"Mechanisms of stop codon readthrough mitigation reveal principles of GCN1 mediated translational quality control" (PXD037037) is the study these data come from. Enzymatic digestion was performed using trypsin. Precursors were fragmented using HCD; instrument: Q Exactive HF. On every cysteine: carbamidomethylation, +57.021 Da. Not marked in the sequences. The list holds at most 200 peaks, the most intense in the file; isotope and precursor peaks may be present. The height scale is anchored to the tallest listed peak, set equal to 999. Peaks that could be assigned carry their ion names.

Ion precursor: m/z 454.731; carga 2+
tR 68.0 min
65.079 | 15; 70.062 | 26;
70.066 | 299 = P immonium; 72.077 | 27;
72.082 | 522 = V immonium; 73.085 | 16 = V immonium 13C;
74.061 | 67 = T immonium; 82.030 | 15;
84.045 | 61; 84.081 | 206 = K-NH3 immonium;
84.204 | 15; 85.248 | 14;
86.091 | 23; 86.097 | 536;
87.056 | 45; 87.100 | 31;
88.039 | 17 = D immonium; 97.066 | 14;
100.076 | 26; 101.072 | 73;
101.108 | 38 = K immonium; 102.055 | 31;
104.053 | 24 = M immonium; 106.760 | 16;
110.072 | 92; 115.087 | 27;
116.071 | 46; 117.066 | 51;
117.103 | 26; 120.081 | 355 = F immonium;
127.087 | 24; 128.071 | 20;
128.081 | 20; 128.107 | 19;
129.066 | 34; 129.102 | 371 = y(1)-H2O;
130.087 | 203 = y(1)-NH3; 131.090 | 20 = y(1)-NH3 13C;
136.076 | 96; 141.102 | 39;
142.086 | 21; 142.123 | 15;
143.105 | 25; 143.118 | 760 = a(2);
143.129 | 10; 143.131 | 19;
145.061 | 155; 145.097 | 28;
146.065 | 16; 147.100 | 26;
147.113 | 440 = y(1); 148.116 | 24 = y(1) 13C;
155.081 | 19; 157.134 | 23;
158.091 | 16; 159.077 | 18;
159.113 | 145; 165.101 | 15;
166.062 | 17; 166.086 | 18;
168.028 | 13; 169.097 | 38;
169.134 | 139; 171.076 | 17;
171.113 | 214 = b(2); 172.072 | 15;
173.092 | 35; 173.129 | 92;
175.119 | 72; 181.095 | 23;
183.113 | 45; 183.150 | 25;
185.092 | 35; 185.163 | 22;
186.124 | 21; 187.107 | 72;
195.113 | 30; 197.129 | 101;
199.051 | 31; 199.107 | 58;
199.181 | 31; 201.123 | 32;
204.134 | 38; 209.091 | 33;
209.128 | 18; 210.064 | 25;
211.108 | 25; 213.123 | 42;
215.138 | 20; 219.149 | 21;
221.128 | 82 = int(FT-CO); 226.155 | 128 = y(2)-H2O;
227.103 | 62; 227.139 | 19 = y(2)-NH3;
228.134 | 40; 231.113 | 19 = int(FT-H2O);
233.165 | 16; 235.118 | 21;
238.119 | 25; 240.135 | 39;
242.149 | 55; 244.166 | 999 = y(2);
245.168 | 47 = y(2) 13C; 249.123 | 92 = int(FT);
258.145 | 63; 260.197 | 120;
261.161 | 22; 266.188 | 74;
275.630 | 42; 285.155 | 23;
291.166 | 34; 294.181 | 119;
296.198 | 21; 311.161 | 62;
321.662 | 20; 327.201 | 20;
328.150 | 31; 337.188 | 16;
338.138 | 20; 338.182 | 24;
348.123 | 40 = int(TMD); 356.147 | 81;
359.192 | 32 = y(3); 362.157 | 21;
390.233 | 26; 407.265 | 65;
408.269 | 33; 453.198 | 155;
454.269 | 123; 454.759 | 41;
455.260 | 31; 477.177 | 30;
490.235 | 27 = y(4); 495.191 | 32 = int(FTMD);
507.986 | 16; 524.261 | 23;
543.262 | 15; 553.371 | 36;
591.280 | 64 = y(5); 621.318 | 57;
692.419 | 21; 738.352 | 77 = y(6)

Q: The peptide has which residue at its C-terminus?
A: Residue: lysine (K).

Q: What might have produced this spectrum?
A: AVFTMDPK - 98%